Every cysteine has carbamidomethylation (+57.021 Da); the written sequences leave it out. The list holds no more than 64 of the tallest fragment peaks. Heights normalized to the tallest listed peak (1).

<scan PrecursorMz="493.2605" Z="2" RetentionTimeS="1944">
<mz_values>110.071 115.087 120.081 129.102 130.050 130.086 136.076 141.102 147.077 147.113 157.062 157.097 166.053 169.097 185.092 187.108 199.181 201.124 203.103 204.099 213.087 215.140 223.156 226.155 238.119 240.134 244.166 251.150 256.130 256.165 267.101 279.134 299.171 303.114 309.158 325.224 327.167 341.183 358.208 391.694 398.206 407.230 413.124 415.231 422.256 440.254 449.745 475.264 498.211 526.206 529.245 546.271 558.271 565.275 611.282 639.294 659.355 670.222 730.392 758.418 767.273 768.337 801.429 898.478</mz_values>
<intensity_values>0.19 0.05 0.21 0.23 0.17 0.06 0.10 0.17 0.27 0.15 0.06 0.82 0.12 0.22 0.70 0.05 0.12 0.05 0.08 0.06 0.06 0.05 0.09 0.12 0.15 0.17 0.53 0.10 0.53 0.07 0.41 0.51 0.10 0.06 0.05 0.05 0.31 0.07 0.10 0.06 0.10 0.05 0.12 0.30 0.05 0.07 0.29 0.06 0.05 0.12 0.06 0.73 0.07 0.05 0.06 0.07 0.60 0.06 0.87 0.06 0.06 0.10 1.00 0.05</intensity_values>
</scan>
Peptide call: SPAAIMGNPK [99%]
Mods: none; Elemental formula: C42H72N12O13S; Explained intensity: 69%; Bond coverage: 9 of 9; Precursor neutral mass: 984.506 Da; Cleavage: one end was not made by the enzyme; Residues the ladder does not order: none
Annotation: 129.102 is y1-H2O, 130.086 is y1-NH3, 141.102 is int(PA-CO), 147.113 is y1, 157.097 is a2, 169.097 is int(PA), 185.092 is b2, 226.155 is y2-H2O, 238.119 is b3-H2O, 240.134 is int(PAA), 244.166 is y2, 256.130 is b3, 256.165 is int(AAI), 299.171 is a4, 303.114 is int(MGN), 309.158 is b4-H2O, 327.167 is b4, 341.183 is y3-NH3, 358.208 is y3, 398.206 is y4-NH3, 415.231 is y4, 440.254 is b5, 449.745 is y9++, 529.245 is y5-NH3, 546.271 is y5, 659.355 is y6, 730.392 is y7, 801.429 is y8, 898.478 is y9

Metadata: organism=Danio rerio. Recorded for this sample: material: gut; genotype: wild type. Proteins were cut into peptides with trypsin. Spectra were recorded on Orbitrap Exploris 480 using HCD fragmentation.